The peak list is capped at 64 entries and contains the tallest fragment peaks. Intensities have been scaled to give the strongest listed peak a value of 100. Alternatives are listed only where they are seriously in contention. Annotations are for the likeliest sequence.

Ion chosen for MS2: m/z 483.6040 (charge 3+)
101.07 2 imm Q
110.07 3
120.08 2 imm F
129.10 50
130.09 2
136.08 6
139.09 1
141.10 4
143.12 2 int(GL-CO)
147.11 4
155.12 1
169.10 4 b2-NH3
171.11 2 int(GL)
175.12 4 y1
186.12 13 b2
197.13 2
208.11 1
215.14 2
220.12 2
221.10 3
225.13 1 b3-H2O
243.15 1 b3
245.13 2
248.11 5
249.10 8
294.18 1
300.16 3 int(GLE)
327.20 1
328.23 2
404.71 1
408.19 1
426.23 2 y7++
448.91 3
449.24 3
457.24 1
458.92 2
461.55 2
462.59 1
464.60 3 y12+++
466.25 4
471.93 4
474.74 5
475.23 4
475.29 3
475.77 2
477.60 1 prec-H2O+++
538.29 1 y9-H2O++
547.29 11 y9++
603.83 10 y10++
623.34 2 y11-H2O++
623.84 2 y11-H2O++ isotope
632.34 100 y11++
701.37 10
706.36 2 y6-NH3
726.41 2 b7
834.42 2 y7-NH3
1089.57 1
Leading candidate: GKGLEIQGTFSRR
Match probability: 99%
Also possible: none
Molecular formula: C62H105N21O19 | Calculated mass: 1447.7896 Da | Protein match: AP complex subunit beta (AP-1-2beta, Q24253) | Taxon: Drosophila melanogaster

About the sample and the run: The sample under study is from Drosophila melanogaster. Experimental condition: strain: S2R+; material: cells; genotype: control knockdown (lacZ dsRNA). Enzymatic digestion was performed using trypsin. How were the spectra acquired? On Q Exactive Plus, using HCD.